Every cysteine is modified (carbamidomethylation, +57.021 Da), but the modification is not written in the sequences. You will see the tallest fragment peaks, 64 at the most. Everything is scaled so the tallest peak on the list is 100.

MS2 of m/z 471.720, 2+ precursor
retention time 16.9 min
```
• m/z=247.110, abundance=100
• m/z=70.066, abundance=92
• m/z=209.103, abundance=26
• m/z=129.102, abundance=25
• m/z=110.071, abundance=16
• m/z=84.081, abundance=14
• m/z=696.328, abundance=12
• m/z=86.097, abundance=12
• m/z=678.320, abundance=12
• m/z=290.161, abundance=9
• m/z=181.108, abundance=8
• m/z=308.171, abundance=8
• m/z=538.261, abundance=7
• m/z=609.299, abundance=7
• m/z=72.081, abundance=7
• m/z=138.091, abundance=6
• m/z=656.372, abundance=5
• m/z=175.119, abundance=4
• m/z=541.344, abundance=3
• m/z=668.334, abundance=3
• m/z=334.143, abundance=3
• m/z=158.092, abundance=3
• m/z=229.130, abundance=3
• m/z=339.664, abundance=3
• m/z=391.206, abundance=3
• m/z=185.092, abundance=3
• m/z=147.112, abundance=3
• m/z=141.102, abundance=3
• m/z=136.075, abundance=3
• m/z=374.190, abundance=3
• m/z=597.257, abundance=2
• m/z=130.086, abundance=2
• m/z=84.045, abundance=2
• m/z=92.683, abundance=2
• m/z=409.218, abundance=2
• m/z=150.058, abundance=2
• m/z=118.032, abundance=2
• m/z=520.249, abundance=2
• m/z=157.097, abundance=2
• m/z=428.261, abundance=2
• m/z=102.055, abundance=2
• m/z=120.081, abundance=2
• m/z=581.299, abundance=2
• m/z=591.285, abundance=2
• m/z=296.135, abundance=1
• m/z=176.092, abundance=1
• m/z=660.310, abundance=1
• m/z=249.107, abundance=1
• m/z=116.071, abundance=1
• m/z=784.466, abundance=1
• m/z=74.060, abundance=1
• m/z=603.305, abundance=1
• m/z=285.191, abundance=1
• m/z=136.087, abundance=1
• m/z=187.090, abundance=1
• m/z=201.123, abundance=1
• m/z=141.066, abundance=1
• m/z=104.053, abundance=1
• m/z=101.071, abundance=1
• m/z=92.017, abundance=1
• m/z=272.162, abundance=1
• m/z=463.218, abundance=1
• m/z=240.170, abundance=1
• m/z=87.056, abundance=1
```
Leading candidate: HAVTEASPM (very high)
Modified residues: none; Molecular formula: C39H63N11O14S; Matched intensity: 74%; Bond coverage: 7 of 8; Observed mass: 941.425 Da; Termini: one end was not made by the enzyme; Order taken from the database: H1-A2
Matched peaks: 70.066 immonium P; 72.081 immonium V; 74.060 immonium T; 84.045 immonium E-H2O; 102.055 immonium E; 104.053 immonium M; 110.071 immonium H; 150.058 y1; 157.097 internal SP-CO; 181.108 a2; 185.092 internal SP; 201.123 internal VT; 209.103 b2; 247.110 y2; 272.162 internal AVT; 290.161 b3-H2O; 308.171 b3; 334.143 y3; 339.664 b7-H2O(2+); 391.206 b4-H2O; 409.218 b4; 520.249 b5-H2O; 538.261 b5; 581.299 a6; 591.285 b6-H2O; 609.299 b6; 668.334 a7; 678.320 b7-H2O; 696.328 b7

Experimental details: Sample details: method: data-dependent acquisition. Proteins were proteolysed with trypsin. Fragmentation mode: HCD.